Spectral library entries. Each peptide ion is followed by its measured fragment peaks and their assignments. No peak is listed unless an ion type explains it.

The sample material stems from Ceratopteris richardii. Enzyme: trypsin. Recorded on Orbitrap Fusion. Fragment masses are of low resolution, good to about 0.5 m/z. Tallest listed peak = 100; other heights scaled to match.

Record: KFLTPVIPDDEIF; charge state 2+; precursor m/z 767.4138
472.42 5 b4-H2O
490.38 16 b4
570.34 10 b5-NH3
684.93 47 b12^2
686.29 17 b6
735.36 88 y6
736.20 28 y6 13C
758.53 24 precursor-H2O^2
781.46 6 b7-H2O
799.53 100 b7
800.63 20 b7 13C
848.30 10 y7
1044.54 19 y9
1145.62 7 y10
1255.71 13 b11
1256.72 9 b11 13C
Certainty: 0.99

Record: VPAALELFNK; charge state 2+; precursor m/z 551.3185
452.27 5 b5
501.95 100 y9^2
521.49 5 y4
542.65 62 precursor-H2O^2
581.36 5 b6
650.33 8 y5
694.50 5 b7
763.61 15 y6
834.55 6 y7
905.44 19 y8
906.54 7 y8 13C
Certainty: 0.99

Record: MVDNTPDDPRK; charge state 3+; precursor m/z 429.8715
203.04 15 a2
231.17 6 b2
400.27 4 y3
471.80 5 y8^2
529.38 100 y9^2
578.94 65 y10^2
Certainty: 0.99

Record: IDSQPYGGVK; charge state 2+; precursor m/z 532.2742
201.20 4 a2
229.12 19 b2
298.20 3 b3-H2O
303.26 5 y3
316.17 5 b3
360.25 5 y4
409.38 13 y8-H2O^2
416.20 4 a4
418.35 17 y8^2
426.18 24 b4-H2O
444.17 21 b4
620.32 100 y6
621.33 25 y6 13C
748.34 8 y7
749.39 3 y7 13C
835.45 54 y8
836.34 22 y8 13C
917.44 5 b9
950.49 8 y9
951.49 5 y9 13C
Certainty: 0.99